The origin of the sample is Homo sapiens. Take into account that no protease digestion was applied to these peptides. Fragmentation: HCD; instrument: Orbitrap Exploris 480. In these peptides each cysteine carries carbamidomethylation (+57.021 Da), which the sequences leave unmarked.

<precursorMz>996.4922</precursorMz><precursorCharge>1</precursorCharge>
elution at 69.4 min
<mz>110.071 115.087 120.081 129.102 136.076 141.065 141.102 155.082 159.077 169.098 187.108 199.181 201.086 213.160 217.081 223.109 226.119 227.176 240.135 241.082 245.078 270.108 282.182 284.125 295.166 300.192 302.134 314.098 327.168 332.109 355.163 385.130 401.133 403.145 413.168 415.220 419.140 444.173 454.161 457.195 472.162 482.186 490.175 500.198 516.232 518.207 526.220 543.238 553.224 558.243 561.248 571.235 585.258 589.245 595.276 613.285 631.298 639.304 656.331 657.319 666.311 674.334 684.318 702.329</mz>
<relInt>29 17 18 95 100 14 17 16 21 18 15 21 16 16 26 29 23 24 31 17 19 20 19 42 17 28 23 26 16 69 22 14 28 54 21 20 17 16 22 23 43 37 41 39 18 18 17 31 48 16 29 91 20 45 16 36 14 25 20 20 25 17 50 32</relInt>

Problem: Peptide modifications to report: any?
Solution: The answer is no.

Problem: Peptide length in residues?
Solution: Number of residues: 9.

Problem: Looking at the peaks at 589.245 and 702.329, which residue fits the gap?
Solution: Difference 113.084, in line with leucine or isoleucine (L/I) (residue mass 113.084).

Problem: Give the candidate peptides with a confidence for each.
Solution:
#1 ASEDSVLLY: confident, 99%

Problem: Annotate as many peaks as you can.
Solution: immonium Y (136.076), b2 (159.077), SVL-H2O internal (282.182), DSV-H2O internal (284.125), y2 (295.166), SVL internal (300.192), DSV internal (302.134), SED-H2O internal (314.098), SED internal (332.109), b4-H2O (385.130), b4 (403.145), DSVL internal (415.220), SEDS internal (419.140), b5-H2O (472.162), b5 (490.175), a6 (561.248), b6-H2O (571.235), b6 (589.245), a7 (674.334), b7-H2O (684.318), b7 (702.329)